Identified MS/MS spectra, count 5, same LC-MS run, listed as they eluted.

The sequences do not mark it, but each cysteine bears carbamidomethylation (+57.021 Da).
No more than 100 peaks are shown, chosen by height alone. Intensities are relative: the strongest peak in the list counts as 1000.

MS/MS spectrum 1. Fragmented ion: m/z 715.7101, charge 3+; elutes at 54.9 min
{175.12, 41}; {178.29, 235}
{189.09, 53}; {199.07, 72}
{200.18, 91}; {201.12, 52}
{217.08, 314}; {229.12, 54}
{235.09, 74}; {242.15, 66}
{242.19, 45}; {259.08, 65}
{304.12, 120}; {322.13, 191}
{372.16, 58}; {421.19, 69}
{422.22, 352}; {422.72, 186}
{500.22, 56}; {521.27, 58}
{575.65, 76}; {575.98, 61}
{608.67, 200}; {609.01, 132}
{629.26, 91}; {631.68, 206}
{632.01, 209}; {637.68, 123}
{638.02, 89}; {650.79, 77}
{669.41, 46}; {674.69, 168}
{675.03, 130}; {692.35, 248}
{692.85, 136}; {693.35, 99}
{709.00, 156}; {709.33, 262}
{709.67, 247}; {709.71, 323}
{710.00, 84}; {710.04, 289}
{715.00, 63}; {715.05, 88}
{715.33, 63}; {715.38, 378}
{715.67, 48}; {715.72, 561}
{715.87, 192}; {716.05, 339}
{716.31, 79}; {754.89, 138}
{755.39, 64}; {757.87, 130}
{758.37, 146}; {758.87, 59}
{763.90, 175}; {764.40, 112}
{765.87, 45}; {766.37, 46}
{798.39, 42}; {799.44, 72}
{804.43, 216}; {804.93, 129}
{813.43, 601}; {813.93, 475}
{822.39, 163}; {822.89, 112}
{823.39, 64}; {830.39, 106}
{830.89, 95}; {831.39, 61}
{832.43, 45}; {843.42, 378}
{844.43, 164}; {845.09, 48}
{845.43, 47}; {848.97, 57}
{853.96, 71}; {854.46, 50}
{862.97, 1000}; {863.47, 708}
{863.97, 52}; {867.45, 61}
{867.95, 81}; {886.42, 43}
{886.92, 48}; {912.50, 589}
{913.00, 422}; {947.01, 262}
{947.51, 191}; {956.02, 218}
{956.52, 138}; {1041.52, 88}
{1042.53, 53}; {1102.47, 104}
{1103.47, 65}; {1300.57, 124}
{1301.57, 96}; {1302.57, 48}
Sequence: LDKITSFSHPEIGTVVVSES, probability 99%
Intensity explained: 45%
Backbone bonds with an ion: 6 of 19
Protein match: Protein rof (rof, P0AFW8)
Fragment annotation: 862.97 [b16^2+], 863.47 [b16^2+ M+1], 813.43 [b15^2+], 912.50 [b17^2+], 813.93 [b15^2+ M+1], 913.00 [b17^2+ M+1], 709.71 [precursor-H2O^3+], 217.08 [y2-H2O], 710.04 [precursor-H2O^3+ M+1], 947.01 [b18-H2O^2+], 956.02 [b18^2+], 804.43 [b15-H2O^2+], 322.13 [y3], 947.51 [b18-H2O^2+ M+1], 763.90 [b14^2+], 956.52 [b18^2+ M+1], 754.89 [b14-H2O^2+], 804.93 [b15-H2O^2+ M+1], 304.12 [y3-H2O], 764.40 [b14^2+ M+1], 235.09 [y2], 853.96 [b16-H2O^2+], 421.19 [y4], 755.39 [b14-H2O^2+ M+1], 229.12 [b2], 189.09 [int(TS)], 201.12 [a2], 863.97 [b16^2+ M+2], 854.46 [b16-H2O^2+ M+1], 242.19 [int(KI)]

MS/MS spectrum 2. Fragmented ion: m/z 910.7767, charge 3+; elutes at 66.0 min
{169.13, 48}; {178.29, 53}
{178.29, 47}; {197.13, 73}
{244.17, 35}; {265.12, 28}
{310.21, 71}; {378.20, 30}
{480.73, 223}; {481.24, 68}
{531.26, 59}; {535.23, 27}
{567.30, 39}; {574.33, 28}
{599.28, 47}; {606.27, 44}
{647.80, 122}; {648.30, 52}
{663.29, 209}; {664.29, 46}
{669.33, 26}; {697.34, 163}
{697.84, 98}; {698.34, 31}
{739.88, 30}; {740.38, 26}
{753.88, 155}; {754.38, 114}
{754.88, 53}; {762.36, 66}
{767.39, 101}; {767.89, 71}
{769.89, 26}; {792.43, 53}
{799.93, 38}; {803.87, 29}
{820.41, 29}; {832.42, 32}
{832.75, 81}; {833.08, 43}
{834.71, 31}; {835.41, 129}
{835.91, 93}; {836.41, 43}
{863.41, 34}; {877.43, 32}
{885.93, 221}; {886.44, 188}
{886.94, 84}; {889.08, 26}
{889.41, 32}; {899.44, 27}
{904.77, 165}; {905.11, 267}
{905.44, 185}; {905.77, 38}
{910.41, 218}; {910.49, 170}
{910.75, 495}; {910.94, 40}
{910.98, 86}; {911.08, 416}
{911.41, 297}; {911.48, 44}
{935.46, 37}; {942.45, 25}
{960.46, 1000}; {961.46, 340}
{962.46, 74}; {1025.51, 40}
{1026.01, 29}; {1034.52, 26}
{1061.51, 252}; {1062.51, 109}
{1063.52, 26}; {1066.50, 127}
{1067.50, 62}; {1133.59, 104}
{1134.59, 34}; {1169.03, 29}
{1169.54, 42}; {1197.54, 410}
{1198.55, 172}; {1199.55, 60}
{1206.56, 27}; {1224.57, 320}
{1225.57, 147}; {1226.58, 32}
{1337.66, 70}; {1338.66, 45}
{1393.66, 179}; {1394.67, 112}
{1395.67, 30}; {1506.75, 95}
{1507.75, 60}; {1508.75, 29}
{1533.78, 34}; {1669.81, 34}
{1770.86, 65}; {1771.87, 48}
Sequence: LVNNHLDEMMPVIYTPTVGAACER, probability 99%
Intensity explained: 75%
Backbone bonds with an ion: 13 of 23
Protein match: NAD-dependent malic enzyme (maeA, Q8XAS9)
Fragment annotation: 960.46 [y9], 1197.54 [b10], 961.46 [y9 M+1], 1224.57 [y11], 905.11 [precursor-H2O^3+ M+1], 1061.51 [y10], 480.73 [y9^2+], 885.93 [b15^2+], 663.29 [y6], 886.44 [b15^2+ M+1], 905.44 [precursor-H2O^3+ M+2], 1393.66 [b12], 1198.55 [b10 M+1], 904.77 [precursor-H2O^3+], 697.34 [b12^2+], 753.88 [b13^2+], 1225.57 [y11 M+1], 835.41 [b14^2+], 1066.50 [b9], 647.80 [b11^2+], 754.38 [b13^2+ M+1], 1394.67 [b12 M+1], 1062.51 [y10 M+1], 767.39 [y14^2+], 697.84 [b12^2+ M+1], 1506.75 [b13], 835.91 [b14^2+ M+1], 886.94 [b15^2+ M+2], 962.46 [y9 M+2], 197.13 [int(PV)], 310.21 [int(PVI)], 767.89 [y14^2+ M+1], 1337.66 [y12], 481.24 [y9^2+ M+1], 762.36 [y7], 1770.86 [b15], 1067.50 [b9 M+1], 1507.75 [b13 M+1], 1199.55 [b10 M+2], 531.26 [y10^2+], 754.88 [b13^2+ M+2], 648.30 [b11^2+ M+1], 1771.87 [b15 M+1], 169.13 [int(PV-CO)], 599.28 [b10^2+], 664.29 [y6 M+1], 1338.66 [y12 M+1], 606.27 [y5], 836.41 [b14^2+ M+2], 1169.54 [a10], 1025.51 [b18-H2O^2+], 905.77 [precursor-H2O^3+ M+3], 935.46 [b8], 863.41 [y8], 1533.78 [y14], 1669.81 [b14], 1226.58 [y11 M+2], 877.43 [b15-NH3^2+], 698.34 [b12^2+ M+2], 1395.67 [b12 M+2], 378.20 [int(IYT)], 1026.01 [b18-H2O^2+ M+1], 1508.75 [b13 M+2], 265.12 [int(YT)], 574.33 [int(PVIYT)], 1206.56 [y11-H2O], 535.23 [y4], 669.33 [y12^2+], 1034.52 [b18^2+], 1063.52 [y10 M+2], 942.45 [y9-H2O]

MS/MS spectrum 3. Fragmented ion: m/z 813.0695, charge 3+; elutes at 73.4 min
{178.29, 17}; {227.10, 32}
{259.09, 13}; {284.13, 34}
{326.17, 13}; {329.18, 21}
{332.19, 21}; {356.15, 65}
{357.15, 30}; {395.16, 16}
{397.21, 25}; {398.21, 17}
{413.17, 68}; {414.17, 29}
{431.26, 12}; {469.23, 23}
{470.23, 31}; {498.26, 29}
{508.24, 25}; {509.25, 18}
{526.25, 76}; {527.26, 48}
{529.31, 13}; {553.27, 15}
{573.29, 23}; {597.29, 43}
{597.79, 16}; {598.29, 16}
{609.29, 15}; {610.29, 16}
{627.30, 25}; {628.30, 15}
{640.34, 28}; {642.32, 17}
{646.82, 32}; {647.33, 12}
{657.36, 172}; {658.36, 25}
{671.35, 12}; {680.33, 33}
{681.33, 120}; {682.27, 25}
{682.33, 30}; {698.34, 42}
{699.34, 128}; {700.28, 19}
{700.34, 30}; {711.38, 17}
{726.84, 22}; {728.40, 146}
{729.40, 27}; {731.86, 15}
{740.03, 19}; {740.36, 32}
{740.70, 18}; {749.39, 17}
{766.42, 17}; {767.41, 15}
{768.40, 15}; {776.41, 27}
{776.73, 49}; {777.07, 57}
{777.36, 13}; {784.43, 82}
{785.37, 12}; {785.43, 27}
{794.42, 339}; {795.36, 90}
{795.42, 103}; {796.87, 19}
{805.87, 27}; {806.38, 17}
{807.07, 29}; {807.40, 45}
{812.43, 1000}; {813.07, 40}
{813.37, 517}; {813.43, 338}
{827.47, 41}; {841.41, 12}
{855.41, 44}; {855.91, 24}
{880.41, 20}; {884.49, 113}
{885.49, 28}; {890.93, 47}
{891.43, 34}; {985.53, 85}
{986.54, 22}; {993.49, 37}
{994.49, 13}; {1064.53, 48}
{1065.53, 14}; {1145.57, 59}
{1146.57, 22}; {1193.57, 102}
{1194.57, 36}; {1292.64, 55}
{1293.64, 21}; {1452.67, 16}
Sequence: MSYFHTLLAEVCTGVAPEVNAK, probability 99%
Intensity explained: 31%
Backbone bonds with an ion: 12 of 21
Fragment annotation: 657.36 [y6], 728.40 [y7], 884.49 [y9], 1193.57 [b10], 985.53 [y10], 1145.57 [y11], 1292.64 [b11], 1064.53 [b9], 890.93 [b16^2+], 807.40 [precursor-H2O^3+ M+1], 855.41 [b15^2+], 597.29 [b10^2+], 827.47 [y8], 813.07 [precursor^3+], 993.49 [b8], 1194.57 [b10 M+1], 891.43 [b16^2+ M+1], 227.10 [int(PE)], 646.82 [b11^2+], 807.07 [precursor-H2O^3+], 885.49 [y9 M+1], 805.87 [b14^2+], 729.40 [y7 M+1], 658.36 [y6 M+1], 397.21 [int(VAPE)], 855.91 [b15^2+ M+1], 573.29 [y11^2+], 986.54 [y10 M+1], 726.84 [b12^2+], 1146.57 [y11 M+1], 1293.64 [b11 M+1], 332.19 [y3], 329.18 [y6^2+], 880.41 [b7], 796.87 [b14-H2O^2+], 806.38 [b14^2+ M+1], 711.38 [y7-NH3], 598.29 [b10^2+ M+2], 1452.67 [b12], 597.79 [b10^2+ M+1], 1065.53 [b9 M+1], 777.36 [b13^2+], 994.49 [b8 M+1], 326.17 [int(PEV)], 647.33 [b11^2+ M+1], 431.26 [y4]

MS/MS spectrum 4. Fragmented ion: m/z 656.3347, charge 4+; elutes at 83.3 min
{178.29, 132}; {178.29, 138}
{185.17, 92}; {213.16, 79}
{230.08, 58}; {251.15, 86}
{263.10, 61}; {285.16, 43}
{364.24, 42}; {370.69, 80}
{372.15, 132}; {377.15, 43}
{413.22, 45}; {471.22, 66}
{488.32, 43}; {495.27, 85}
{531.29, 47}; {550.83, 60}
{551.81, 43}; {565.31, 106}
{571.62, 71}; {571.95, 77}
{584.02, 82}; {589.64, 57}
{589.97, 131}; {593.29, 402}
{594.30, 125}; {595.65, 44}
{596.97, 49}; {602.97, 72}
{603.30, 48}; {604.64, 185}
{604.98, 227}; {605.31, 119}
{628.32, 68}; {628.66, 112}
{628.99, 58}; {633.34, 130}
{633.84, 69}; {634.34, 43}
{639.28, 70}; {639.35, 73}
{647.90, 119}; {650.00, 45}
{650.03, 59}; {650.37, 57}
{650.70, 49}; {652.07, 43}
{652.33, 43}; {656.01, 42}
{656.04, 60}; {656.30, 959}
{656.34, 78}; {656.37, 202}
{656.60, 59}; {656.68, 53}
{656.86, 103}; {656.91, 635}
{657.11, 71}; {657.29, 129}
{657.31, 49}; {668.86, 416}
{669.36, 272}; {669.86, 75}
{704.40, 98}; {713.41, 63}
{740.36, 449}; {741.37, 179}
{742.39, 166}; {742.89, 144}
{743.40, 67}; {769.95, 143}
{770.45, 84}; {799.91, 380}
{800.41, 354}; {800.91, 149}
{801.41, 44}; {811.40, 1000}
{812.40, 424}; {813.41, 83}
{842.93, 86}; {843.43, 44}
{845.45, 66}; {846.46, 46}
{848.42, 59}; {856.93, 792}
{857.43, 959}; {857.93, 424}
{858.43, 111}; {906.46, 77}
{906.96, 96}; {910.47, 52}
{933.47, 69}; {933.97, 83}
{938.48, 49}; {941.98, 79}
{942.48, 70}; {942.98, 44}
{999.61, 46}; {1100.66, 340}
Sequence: HLLPDLHYIYAFDNVAFPYGEK, probability 99%
Intensity explained: 64%
Backbone bonds with an ion: 12 of 21
Protein match: Glutamate racemase (murI, P63633)
Fragment annotation: 811.40 [y7], 857.43 [b14^2+ M+1], 856.93 [b14^2+], 740.36 [y6], 812.40 [y7 M+1], 857.93 [b14^2+ M+2], 668.86 [b11^2+], 593.29 [y5], 799.91 [b13^2+], 800.41 [b13^2+ M+1], 669.36 [b11^2+ M+1], 604.98 [b15^3+ M+1], 604.64 [b15^3+], 741.37 [y6 M+1], 742.39 [b12^2+], 800.91 [b13^2+ M+2], 742.89 [b12^2+ M+1], 633.34 [b10^2+], 594.30 [y5 M+1], 605.31 [b15^3+ M+2], 628.66 [b16^3+ M+1], 858.43 [b14^2+ M+3], 906.96 [b15^2+ M+1], 251.15 [b2], 495.27 [b8^2+], 813.41 [y7 M+2], 933.97 [b16-NH3^2+ M+1], 370.69 [y6^2+], 941.98 [b16^2+], 656.34 [precursor^4+], 906.46 [b15^2+], 571.95 [b14^3+ M+1], 669.86 [b11^2+ M+2], 571.62 [b14^3+], 942.48 [b16^2+ M+1], 633.84 [b10^2+ M+1], 933.47 [b16-NH3^2+], 628.32 [b16^3+], 743.40 [b12^2+ M+2], 263.10 [int(FD)], 848.42 [b14-NH3^2+], 628.99 [b16^3+ M+2], 230.08 [int(DN)], 910.47 [y8], 801.41 [b13^2+ M+3], 942.98 [b16^2+ M+2], 652.07 [precursor-NH3^4+], 285.16 [int(NVA)], 377.15 [int(FDN)], 551.81 [b9^2+], 634.34 [b10^2+ M+2], 652.33 [precursor-NH3^4+ M+1], 364.24 [b3]

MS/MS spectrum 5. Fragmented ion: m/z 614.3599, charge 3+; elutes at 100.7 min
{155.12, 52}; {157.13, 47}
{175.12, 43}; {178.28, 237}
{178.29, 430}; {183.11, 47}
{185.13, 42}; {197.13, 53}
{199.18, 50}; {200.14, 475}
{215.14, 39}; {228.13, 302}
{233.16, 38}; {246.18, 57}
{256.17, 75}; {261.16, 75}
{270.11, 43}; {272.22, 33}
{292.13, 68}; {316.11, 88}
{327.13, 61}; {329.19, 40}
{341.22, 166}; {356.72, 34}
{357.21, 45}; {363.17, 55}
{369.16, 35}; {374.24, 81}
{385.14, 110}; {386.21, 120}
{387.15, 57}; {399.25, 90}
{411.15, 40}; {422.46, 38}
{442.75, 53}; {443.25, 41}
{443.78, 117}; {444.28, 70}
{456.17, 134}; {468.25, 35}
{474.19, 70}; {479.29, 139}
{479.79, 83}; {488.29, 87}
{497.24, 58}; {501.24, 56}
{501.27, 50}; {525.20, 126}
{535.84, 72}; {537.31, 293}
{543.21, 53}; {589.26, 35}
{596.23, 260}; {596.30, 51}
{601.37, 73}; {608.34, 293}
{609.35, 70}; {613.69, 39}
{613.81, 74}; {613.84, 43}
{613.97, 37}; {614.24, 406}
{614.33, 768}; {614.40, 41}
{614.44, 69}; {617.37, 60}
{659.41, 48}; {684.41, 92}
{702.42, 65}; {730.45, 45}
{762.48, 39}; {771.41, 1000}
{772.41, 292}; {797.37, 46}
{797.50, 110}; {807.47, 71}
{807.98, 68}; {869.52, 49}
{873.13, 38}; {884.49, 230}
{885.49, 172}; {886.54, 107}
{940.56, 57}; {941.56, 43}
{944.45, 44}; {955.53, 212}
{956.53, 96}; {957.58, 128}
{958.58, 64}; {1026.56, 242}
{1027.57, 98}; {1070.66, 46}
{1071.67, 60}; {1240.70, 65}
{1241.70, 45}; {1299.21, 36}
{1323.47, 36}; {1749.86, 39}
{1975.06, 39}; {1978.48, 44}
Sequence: NILFLTLAAIYAYQVK, probability 99%
Intensity explained: 55%
Backbone bonds with an ion: 13 of 15
Protein match: 7-cyano-7-deazaguanine synthase (queC, Q8XE52)
Fragment annotation: 771.41 [y6], 200.14 [a2], 228.13 [b2], 608.34 [y5], 537.31 [y4], 772.41 [y6 M+1], 1026.56 [y9], 884.49 [y7], 955.53 [y8], 885.49 [y7 M+1], 341.22 [b3], 957.58 [b9], 386.21 [y6^2+], 797.50 [b7-H2O], 886.54 [b8], 1027.57 [y9 M+1], 956.53 [y8 M+1], 684.41 [b6-H2O], 488.29 [b4], 374.24 [y3], 256.17 [int(LAA)], 261.16 [int(LF)], 601.37 [b5], 807.47 [y14^2+], 609.35 [y5 M+1], 292.13 [int(YQ)], 807.98 [y14^2+ M+1], 702.42 [b6], 1240.70 [y11], 958.58 [b9 M+1], 1071.67 [b10 M+1], 940.56 [b9-NH3], 246.18 [y2], 363.17 [int(AYQ)], 442.75 [y7^2+], 197.13 [int(LT-H2O)], 869.52 [b8-NH3], 157.13 [int(LA-CO)], 1070.66 [b10], 357.21 [y3-NH3], 1241.70 [y11 M+1], 941.56 [b9-NH3 M+1], 185.13 [int(LA)], 443.25 [y7^2+ M+1], 215.14 [int(LT)], 233.16 [int(LF-CO)]

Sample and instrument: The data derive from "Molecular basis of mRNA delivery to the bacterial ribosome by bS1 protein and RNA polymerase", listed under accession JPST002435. Organism: Escherichia coli. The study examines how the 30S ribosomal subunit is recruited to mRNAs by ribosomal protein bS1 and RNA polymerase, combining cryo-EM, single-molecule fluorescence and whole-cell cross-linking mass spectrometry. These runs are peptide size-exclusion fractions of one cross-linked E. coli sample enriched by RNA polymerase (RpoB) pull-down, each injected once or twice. Whole-cell cross-linking of E. coli, RpoB pull-down, digestion, peptide size-exclusion chromatography fractionation; LC-MS/MS on Orbitrap Fusion Lumos. Conditions of this sample: fraction: peptide SEC fraction 8. The proteins underwent trypsin digestion. MS instrument: Orbitrap Fusion Lumos | fragmentation: HCD.